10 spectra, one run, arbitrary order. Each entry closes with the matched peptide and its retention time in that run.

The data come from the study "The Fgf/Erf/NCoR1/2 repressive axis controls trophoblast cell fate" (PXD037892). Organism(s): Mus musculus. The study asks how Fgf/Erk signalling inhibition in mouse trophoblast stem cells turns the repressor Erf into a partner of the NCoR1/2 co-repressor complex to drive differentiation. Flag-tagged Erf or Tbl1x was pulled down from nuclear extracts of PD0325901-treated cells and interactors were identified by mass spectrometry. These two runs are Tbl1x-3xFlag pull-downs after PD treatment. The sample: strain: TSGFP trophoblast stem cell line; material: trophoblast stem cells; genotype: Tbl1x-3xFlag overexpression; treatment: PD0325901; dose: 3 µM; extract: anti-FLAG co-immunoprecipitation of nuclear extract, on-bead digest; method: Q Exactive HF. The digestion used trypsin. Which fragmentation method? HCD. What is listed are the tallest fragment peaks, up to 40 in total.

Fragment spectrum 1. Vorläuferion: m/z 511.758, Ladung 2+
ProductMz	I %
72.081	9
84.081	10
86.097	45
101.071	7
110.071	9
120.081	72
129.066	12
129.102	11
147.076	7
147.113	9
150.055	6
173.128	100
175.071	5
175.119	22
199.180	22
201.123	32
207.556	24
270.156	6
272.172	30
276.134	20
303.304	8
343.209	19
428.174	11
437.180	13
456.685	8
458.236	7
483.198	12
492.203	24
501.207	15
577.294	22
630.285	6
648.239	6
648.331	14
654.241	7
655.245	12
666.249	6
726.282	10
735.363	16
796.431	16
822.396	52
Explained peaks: a2 (173.128) | y8 (822.396) | immonium L/I (86.097) | b2 (201.123) | y5 (577.294) | y1 (175.119) | y7 (735.363) | y6 (648.331) | int. SS-CO (147.076) | int. SS (175.071)
Matches:
  SLSSASSLDR (confidence 99%)
RT (min): 46.5

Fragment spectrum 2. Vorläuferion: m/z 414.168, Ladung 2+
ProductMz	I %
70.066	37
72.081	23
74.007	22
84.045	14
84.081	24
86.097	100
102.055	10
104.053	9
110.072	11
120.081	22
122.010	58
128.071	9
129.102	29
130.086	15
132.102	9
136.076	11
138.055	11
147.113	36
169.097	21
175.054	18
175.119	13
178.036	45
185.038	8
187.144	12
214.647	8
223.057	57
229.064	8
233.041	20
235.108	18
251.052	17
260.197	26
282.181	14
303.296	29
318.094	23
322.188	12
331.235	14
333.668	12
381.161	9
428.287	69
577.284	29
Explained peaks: immonium L/I (86.097) | y4 (428.287) | a1 (122.010) | a2 (223.057) | immonium P (70.066) | y1 (147.113) | y1-H2O (129.102) | y5 (577.284) | y2 (260.197) | immonium K-NH3 (84.081) | int. C(mmts)PA (318.094) | int. PA (169.097) | b2-H2O (233.041) | b2 (251.052) | y1-NH3 (130.086) | int. PAL (282.181) | y3 (331.235) | y4²⁺ (214.647)
Matches:
  C(mmts)TC(mmts)PALK (confidence 99%)
RT (min): 90.6

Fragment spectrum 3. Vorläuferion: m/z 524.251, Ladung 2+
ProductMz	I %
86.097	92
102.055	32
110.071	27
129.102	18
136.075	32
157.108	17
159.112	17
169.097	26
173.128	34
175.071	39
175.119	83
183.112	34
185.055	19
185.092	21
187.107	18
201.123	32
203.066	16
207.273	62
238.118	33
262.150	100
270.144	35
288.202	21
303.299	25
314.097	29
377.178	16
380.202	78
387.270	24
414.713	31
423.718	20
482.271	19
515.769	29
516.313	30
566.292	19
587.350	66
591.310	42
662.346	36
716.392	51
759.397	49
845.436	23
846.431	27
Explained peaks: immonium L/I (86.097) | y1 (175.119) | y5 (587.350) | y6 (716.392) | a2 (175.071) | immonium E (102.055) | y4 (516.313) | b3-H2O (314.097) | y3 (387.270) | y7 (845.436) | y2 (288.202) | b2-H2O (185.055) | y1-H2O (157.108) | b2 (203.066)
Matches:
  DSEEAEVIR (confidence 99%)
RT (min): 57.0

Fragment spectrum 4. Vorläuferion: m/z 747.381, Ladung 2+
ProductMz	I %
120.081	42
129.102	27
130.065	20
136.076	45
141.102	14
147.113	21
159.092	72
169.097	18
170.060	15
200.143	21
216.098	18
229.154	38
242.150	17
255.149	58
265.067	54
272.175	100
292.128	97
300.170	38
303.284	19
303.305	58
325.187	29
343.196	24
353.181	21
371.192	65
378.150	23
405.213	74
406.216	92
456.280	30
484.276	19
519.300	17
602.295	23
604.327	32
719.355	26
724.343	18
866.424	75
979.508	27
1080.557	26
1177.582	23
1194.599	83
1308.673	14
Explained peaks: a2 (272.175) | y10 (1194.599) | y7 (866.424) | immonium W (159.092) | immonium F (120.081) | b2 (300.170) | y5 (604.327) | y1-H2O (129.102) | y8 (979.508) | y6 (719.355) | y9 (1080.557) | y10-NH3 (1177.582) | y1 (147.113)
Matches:
  WLNTLFDTENLK (confidence 99%)
RT (min): 150.9

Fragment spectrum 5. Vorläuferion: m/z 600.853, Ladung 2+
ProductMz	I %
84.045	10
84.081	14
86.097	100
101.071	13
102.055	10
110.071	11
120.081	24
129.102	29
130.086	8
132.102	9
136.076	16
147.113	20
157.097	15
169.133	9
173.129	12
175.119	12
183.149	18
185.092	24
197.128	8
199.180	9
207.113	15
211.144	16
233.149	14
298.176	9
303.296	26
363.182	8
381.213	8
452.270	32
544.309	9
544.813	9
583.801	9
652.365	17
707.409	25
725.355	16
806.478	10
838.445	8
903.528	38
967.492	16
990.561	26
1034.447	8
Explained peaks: immonium L/I (86.097) | y8 (903.528) | y8²⁺ (452.270) | y1-H2O (129.102) | y9 (990.561) | y6 (707.409) | immonium F (120.081) | int. PS (185.092) | y1 (147.113) | a2 (183.149) | b2 (211.144) | int. PS-CO (157.097) | immonium K-NH3 (84.081) | immonium Q (101.071) | y7 (806.478) | immonium Q-NH3 (84.045) | b3 (298.176) | y10²⁺ isotope (544.813) | int. PV-CO (169.133) | y10²⁺ (544.309) | y1-NH3 (130.086) | int. PV (197.128) | int. PSPV (381.213)
Matches:
  LPSPVFAQTLK (confidence 99%)
RT (min): 107.5

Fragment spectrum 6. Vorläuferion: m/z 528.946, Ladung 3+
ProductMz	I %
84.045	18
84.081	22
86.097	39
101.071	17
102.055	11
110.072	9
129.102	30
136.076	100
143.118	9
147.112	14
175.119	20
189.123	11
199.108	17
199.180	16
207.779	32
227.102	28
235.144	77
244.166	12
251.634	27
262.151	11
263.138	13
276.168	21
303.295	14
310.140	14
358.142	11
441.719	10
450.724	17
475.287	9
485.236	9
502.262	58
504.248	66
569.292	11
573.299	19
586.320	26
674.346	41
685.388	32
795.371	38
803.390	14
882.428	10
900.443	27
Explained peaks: y4 (502.262) | y6 (674.346) | immonium L/I (86.097) | b6 (685.388) | y4²⁺ (251.634) | y8 (900.443) | b5 (586.320) | immonium K-NH3 (84.081) | y2 (276.168) | y1 (175.119) | y5 (573.299) | immonium E-H2O (84.045) | immonium Q (101.071) | y8²⁺ (450.724) | y7 (803.390) | b5-NH3 (569.292) | immonium E (102.055) | y8-H2O (882.428) | y8-H2O²⁺ (441.719) | y4-NH3 (485.236)
Matches:
  KTDLQVPETAPETR (confidence 99%)
RT (min): 62.1

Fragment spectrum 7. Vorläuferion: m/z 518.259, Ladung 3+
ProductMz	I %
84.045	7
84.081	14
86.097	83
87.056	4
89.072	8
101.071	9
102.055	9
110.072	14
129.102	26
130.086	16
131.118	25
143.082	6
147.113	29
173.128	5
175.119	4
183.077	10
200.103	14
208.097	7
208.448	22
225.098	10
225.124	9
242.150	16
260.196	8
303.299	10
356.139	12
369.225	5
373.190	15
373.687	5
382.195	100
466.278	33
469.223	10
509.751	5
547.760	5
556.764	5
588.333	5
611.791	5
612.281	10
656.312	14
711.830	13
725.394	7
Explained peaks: immonium L/I (86.097) | y1 (147.113) | y1-H2O (129.102) | b2 (242.150) | y1-NH3 (130.086) | y11²⁺ (656.312) | immonium H (110.072) | immonium K-NH3 (84.081) | y12-NH3²⁺ (711.830) | y10-NH3²⁺ (612.281) | immonium Q (101.071) | immonium E (102.055) | b2-NH3 (225.124) | y2 (260.196) | immonium E-H2O (84.045) | y6 (725.394) | y9²⁺ (556.764) | y9-H2O²⁺ (547.760) | y5 (588.333) | y10-H2O²⁺ (611.791)
Matches:
  LQAQEEEHQEALK (confidence 99%)
RT (min): 38.6

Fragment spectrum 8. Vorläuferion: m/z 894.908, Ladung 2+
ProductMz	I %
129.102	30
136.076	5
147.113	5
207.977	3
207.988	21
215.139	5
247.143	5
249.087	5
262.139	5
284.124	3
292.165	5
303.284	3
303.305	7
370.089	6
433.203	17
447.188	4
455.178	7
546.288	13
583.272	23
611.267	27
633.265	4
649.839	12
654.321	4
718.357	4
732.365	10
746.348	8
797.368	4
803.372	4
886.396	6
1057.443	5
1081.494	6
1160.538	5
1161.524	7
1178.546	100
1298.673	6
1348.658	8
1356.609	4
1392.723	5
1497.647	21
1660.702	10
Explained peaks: y10 (1178.546) | y1-H2O (129.102) | b5 (611.267) | a5 (583.272) | y13 (1497.647) | y4 (433.203) | y5 (546.288) | y14 (1660.702) | y6 (732.365) | y12 (1348.658) | int. PGEYWL (746.348) | y10-NH3 (1161.524) | int. YC(mmts)G (370.089) | y9 (1081.494) | parent-NH3²⁺ (886.396) | b2 (292.165) | y10-H2O (1160.538) | immonium Y (136.076) | b9 (1057.443) | y1 (147.113) | y2 (262.139) | b11 (1356.609) | int. PGEYW (633.265) | int. PGEY (447.188) | int. PGE (284.124)
Matches:
  KYC(mmts)GLPGEYWLGNDK (confidence 99%)
RT (min): 126.5

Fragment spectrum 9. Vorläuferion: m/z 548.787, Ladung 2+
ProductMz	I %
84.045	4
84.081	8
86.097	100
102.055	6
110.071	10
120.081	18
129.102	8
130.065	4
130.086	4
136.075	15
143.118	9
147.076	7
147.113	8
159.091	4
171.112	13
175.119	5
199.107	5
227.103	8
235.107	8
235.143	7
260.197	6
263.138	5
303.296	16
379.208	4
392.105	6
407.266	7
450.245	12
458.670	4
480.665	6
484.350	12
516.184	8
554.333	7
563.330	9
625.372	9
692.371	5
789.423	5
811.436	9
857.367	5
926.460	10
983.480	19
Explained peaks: immonium L/I (86.097) | y9 (983.480) | immonium F (120.081) | b2 (171.112) | y8 (926.460) | y7 (811.436) | a2 (143.118) | y5 (625.372) | y1-H2O (129.102) | y1 (147.113) | immonium K-NH3 (84.081) | y3 (407.266) | y4 (554.333) | immonium E (102.055) | y2 (260.197) | immonium E-H2O (84.045) | y1-NH3 (130.086)
Matches:
  LGDGEAFFLK (confidence 99%)
RT (min): 123.0

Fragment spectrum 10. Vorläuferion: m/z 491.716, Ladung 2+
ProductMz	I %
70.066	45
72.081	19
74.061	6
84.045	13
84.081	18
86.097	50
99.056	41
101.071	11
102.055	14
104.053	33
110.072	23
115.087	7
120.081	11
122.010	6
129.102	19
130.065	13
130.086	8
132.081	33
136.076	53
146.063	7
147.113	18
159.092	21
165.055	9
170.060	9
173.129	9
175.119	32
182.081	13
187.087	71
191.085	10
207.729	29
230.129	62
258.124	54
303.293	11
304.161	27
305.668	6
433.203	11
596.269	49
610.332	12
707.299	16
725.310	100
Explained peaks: y5 (725.310) | a2 (230.129) | b2 (258.124) | immonium Y (136.076) | y4 (596.269) | y1 (175.119) | y2 (304.161) | immonium W (159.092) | y5-H2O (707.299) | immonium E (102.055) | immonium E-H2O (84.045) | y3 (433.203)
Matches:
  AWEYEER (confidence 99%)
RT (min): 63.6